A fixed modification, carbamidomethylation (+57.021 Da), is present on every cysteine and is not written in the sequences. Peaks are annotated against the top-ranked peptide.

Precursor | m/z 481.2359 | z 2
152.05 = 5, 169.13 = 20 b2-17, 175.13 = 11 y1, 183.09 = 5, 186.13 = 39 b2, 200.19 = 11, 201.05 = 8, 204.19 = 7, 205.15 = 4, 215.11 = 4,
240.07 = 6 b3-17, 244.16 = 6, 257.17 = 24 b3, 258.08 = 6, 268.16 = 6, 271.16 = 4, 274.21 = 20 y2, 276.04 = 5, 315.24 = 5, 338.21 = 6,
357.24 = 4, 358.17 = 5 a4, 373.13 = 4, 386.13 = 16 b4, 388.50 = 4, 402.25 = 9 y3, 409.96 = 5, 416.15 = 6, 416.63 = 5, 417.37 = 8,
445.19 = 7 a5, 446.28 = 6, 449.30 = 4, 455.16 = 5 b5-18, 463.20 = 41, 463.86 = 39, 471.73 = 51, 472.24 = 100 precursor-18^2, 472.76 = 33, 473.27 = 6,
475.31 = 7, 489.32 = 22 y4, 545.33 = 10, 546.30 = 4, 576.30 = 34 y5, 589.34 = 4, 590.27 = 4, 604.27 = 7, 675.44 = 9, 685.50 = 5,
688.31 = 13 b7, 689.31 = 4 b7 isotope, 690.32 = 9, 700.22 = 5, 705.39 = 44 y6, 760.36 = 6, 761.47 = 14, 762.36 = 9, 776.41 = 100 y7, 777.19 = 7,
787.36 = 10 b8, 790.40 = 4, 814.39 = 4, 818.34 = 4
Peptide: GQAESSQVR (prob. 99%)
Mods: none; Molecular formula: C37H64N14O16; Theoretical neutral mass: 960.4625 Da; Explained intensity: 54%; Cleavages seen: 7 of 8; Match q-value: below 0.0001; Species: Prymnesium parvum; Neutral mass: 960.457 Da; Order not fixed by the main ion series: G1-Q2

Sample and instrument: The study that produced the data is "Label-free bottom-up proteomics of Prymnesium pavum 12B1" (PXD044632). Source species: Prymnesium parvum. Conditions of this sample: strain: 12B1; material: lyophilized cell pellet; extract: tryptic peptides (urea/SDS lysate). Digest: trypsin. The instrument in this experiment was Orbitrap Fusion; ions were fragmented by CID. Low-resolution MS/MS; allow 0.5 m/z on fragment masses.